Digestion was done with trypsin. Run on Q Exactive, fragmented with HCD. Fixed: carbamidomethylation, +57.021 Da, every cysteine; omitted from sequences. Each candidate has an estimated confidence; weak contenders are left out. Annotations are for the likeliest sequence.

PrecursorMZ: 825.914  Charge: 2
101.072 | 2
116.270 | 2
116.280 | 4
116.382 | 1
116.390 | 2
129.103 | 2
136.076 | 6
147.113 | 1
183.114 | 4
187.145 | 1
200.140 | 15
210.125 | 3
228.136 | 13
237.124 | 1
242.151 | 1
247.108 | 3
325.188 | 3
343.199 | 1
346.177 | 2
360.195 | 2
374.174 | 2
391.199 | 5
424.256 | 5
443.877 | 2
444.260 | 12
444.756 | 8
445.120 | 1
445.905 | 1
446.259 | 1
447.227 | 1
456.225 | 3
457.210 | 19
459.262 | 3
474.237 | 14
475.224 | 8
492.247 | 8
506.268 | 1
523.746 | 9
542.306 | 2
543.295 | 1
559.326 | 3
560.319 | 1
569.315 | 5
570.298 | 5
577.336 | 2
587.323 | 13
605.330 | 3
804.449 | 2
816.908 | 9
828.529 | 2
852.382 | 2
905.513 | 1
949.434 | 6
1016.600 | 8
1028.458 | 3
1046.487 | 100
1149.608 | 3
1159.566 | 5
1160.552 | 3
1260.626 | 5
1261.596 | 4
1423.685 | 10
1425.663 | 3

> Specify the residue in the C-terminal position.
Lysine (K).

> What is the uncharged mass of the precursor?
Evaluating 2 × (m/z − 1.00728) gives 1649.813 Da.

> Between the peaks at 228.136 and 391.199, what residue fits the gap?
Observed 163.063, residue mass 163.063, matched to tyrosine (Y).

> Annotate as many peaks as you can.
- 147.113: y1 +K
- 852.382: y7
- 949.434: y8 +P
- 475.224: y8++
- 1046.487: y9 +P
- 523.746: y9++
- 1159.566: y10 +L
- 1260.626: y11 +T
- 1423.685: y12 +Y
- 228.136: b2 +QV
- 391.199: b3 +Y
- 492.247: b4 +T
- 605.330: b5 +L
- 129.103: y1-H2O
- 210.125: b2-H2O
- 374.174: b3-NH3
- 474.237: b4-H2O
- 587.323: b5-H2O
- 101.072: a1
- 200.140: a2
- 577.336: a5
- 816.908: prec-H2O++
- 136.076: imm Y

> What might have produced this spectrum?
QVYTLPPSQEEMTK
Confidence: firm, 99%
Next best: n/a

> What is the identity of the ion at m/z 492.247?
m/z 492.247 is identified as b4, representing the first 4 residues (QVYT), charge 1+.

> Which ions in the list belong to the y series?
y1, y7, y8, y9, y10, y11 and y12.

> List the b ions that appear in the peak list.
b2, b3, b4 and b5.